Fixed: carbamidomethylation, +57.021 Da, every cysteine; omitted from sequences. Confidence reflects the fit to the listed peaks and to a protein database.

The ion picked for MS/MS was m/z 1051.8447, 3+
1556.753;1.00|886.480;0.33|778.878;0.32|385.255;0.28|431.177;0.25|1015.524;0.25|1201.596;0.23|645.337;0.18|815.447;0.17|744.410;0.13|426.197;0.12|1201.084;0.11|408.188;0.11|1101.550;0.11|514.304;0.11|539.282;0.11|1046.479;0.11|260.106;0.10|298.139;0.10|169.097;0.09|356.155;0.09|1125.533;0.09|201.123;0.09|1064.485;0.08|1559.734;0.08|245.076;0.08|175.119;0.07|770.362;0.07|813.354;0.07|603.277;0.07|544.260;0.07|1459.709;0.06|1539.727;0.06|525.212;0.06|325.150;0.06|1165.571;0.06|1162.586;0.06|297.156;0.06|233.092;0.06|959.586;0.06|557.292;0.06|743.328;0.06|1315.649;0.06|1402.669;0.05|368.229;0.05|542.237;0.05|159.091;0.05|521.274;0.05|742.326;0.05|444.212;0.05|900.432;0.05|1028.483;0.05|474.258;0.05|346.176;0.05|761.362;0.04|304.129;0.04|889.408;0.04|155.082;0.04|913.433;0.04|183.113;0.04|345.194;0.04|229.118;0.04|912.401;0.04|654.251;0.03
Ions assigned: y1 175.119, y3 385.255, y4 514.304, y5 645.337, y6 744.410, y7 815.447, y8 886.480, y9 1015.524, y10 1201.596, y11 1315.649, y12 1402.669, y13 1459.709, y14 1556.753, y14 2+ 778.878, b2 229.118, b4 444.212, b5 557.292, b10 1064.485, y3-NH3 368.229, y14-NH3 1539.727, y14-NH3 2+ 770.362, b3-H2O 325.150, b4-H2O 426.197, b5-H2O 539.282, b7-NH3 742.326, b8-NH3 889.408, b10-H2O 1046.479, a2 201.123, int(PG) 155.082, int(PGSN) 356.155, int(PGSNW) 542.237, immonium W 159.091
Proposed sequence: EVNTLSDFGTLYSAVPGSNWEAAVMEPLR
Match probability: 99%
Next best: none found
Modified residues: none
Formula: C140H213N35O46S
Calculated monoisotopic mass: 3152.5125 Da
Explained intensity: 66%
Cleavages seen: 17 of 28
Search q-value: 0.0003
Protein match: Transferrin receptor protein 1 (tfr1a, A0A1S3QWQ7)
Protein's organism: Salmo salar
Order not fixed by the main ion series: E1-V2, N3-T4, S6-T10, L11-V15, P27-L28

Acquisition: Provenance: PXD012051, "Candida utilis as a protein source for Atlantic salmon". Sample: Salmo salar. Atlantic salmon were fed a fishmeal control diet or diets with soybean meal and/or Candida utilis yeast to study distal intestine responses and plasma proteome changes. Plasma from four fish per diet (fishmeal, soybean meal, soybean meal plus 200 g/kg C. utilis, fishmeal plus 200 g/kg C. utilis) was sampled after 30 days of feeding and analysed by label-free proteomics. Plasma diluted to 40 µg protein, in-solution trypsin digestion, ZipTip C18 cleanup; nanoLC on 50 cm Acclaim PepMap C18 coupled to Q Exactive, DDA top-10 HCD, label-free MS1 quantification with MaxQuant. Sample details: material: blood plasma. Proteins were subjected to digestion with trypsin. What were the spectra measured on? Q Exactive.